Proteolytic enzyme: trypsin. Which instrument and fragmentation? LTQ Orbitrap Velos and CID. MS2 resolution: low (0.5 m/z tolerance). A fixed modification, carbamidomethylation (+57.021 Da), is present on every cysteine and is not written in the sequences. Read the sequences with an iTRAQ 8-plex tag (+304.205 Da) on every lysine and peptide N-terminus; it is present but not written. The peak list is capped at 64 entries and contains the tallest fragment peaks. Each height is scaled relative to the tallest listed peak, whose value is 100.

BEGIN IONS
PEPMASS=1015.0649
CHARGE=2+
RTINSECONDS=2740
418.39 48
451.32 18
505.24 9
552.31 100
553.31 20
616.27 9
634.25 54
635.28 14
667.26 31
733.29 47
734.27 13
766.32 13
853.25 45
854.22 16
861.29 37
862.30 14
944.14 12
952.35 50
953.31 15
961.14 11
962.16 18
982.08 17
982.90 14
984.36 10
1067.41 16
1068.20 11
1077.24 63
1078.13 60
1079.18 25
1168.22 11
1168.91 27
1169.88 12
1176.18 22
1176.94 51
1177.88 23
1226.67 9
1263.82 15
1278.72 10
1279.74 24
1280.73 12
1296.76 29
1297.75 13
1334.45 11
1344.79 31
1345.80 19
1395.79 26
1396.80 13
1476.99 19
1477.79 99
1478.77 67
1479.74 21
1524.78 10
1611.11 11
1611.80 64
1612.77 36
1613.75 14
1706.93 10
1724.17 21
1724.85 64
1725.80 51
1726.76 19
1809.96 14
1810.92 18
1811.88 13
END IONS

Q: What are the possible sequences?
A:
- ISEVQTDVSVDTK, 0.99

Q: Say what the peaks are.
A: 451.32 (y1); 552.31 (y2); 667.26 (y3); 766.32 (y4); 853.25 (y5); 952.35 (y6); 1067.41 (y7); 1296.76 (y9); 1395.79 (y10); 1524.78 (y11); 1611.80 (y12); 418.39 (b1); 505.24 (b2); 634.25 (b3); 733.29 (b4); 861.29 (b5); 1077.24 (b7); 1263.82 (b9); 1477.79 (b11); 616.27 (b3-18); 553.31 (y2 iso1); 635.28 (b3 iso1); 734.27 (b4 iso1); 854.22 (y5 iso1); 862.30 (b5 iso1); 953.31 (y6 iso1); 1297.75 (y9 iso1); 1396.80 (y10 iso1); 1478.77 (b11 iso1); 1612.77 (y12 iso1)